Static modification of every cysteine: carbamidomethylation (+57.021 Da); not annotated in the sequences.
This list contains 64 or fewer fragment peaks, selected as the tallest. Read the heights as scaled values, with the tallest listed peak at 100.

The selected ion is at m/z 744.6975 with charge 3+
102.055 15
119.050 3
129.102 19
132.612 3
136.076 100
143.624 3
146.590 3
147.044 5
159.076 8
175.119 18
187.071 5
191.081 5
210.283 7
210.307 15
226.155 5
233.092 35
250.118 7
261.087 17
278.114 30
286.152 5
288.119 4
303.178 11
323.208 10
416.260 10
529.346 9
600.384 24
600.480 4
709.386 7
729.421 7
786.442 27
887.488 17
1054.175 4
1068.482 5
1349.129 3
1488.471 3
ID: YNPPKTEGVDDETGEALIQR - 90%
Modified residues: none
Calculated mass: 2231.0706 Da
Precursor mass error: +0.0 ppm
Share of listed intensity explained: 72%
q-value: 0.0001
Taxon: Cupriavidus necator
Measured neutral mass: 2231.071 Da
Order not fixed by the main ion series: Y1-N2, P3-E12
Explained peaks: y1+ at 175.119 | y2+ at 303.178 | y3+ at 416.260 | y4+ at 529.346 | y5+ at 600.384 | y6+ at 729.421 | y7+ at 786.442 | y8+ at 887.488 | b2+ at 278.114 | y2-NH3+ at 286.152 | b2-NH3+ at 261.087 | a2+ at 250.118 | int. TG at 159.076 | int. EG at 187.071 | int. PK at 226.155 | int. TEG at 288.119 | int. PPK at 323.208 | E immonium at 102.055 | Y immonium at 136.076

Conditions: This sample is of Cupriavidus necator H16 origin. enzyme=trypsin. Run on Q Exactive HF. Peaks come from MaxQuant's processed lists, in which most multiply charged fragments are given as 1+.